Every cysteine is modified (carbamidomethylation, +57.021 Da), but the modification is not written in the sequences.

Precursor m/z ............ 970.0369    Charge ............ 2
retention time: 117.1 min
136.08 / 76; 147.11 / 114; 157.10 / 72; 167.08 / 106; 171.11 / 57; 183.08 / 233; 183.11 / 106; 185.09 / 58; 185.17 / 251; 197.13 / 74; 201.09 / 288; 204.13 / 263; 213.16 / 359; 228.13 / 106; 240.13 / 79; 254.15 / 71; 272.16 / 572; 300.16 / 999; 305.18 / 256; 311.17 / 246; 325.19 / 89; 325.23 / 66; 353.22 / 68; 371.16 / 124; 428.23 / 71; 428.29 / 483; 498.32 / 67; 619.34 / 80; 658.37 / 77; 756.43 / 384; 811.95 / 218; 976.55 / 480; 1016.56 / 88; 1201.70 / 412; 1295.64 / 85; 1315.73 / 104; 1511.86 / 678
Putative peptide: [+42.0106]-SAVQPVNPKPFLNSLTGK (confidence 99%)
Modifications: acetylation on the N-terminus
Elemental formula: C88H143N23O26
Explained intensity: 72%
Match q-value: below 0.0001
Protein match: Probable small nuclear ribonucleoprotein F (snr-5, P34659)
Precursor neutral mass: 1938.059 Da
Ions assigned: 147.11 y1 | 171.11 int(AV) | 183.08 b2-18 | 197.13 int(PV) | 201.09 b2 | 204.13 y2 | 228.13 int(VQ) | 272.16 a3 | 300.16 b3 | 305.18 y3 | 311.17 int(PVN) | 325.19 int(VQP) | 619.34 y6 | 658.37 y12^2+ | 756.43 y14^2+ | 811.95 y15-17^2+ | 976.55 y9 | 1201.70 y11 | 1315.73 y12 | 1511.86 y14

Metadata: The biological material was derived from Caenorhabditis elegans. The study asks how C. elegans encodes a learned salt concentration, and seeks neuronal targets of the kinase PKC-1. Neuron-specific proteins were biotinylated by pan-neuronal TurboID and enriched with streptavidin. Total and phosphopeptide profiles were then compared between pkc-1 loss-of-function mutants and worms expressing gain-of-function pkc-1 pan-neuronally, in triplicate. Sample details: material: whole animals, neuronal proteins labelled by TurboID; genotype: pan-neuronal pkc-1(A160E) gain of function; pan-neuronal TurboID; time: young adult; extract: streptavidin-enriched proteins, total peptides. Proteins were cut into peptides with trypsin. Fragmentation by HCD; spectra measured on Q Exactive HF.